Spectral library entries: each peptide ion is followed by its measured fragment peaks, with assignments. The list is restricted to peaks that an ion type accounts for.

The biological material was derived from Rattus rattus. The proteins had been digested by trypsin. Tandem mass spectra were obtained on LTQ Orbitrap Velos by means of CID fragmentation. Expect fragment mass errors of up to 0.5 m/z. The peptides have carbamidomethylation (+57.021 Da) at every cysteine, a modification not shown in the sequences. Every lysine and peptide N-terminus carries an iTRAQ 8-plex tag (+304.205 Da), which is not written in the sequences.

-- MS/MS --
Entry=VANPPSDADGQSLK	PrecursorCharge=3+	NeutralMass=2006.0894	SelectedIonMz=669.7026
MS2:
> 404.4:23 b1
> 405.4:3 b1 isotope
> 451.4:93 y1
> 452.4:14 y1 isotope
> 475.4:20 b2
> 564.5:53 y2
> 565.4:12 y2 isotope
> 589.4:100 b3
> 590.4:24 b3 isotope
> 633.5:7 y3-H2O
> 679.1:9 b11++
> 686.5:4 b4
> 710.1:31 y11++
> 713.6:58 b12-H2O++
> 722.6:50 b12++
> 819.5:5 y5-NH3
> 836.6:6 y5
> 870.6:5 b6
> 933.6:4 y6-H2O
> 951.6:7 y6
> 952.7:4 y6 isotope
> 985.6:5 b7
> 986.6:2 b7 isotope
> 1056.6:7 b8
> 1057.7:4 b8 isotope
> 1171.6:7 b9
> 1172.6:4 b9 isotope
> 1228.6:4 b10
Estimated probability: 0.99

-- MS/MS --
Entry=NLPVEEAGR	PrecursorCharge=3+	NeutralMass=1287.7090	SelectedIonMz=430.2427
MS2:
> 232.2:8 y2
> 272.3:2 y5-H2O++
> 281.3:4 y5++
> 303.3:12 y3
> 315.4:25 b3++
> 364.9:11 b4++
> 379.4:100 y7++
> 432.3:3 y4
> 433.3:1 y4 isotope
> 436.0:3 y8++
> 493.9:4 b6++
> 514.3:3 b2-H2O
> 515.3:1 b2-H2O isotope
> 529.4:3 b7++
> 532.3:90 b2
> 533.3:15 b2 isotope
> 561.3:40 y5
> 562.2:8 y5 isotope
> 660.4:14 y6
> 661.4:3 y6 isotope
> 728.5:7 b4
> 729.6:2 b4 isotope
> 757.4:17 y7
> 758.4:6 y7 isotope
> 857.6:1 b5
Estimated probability: 0.99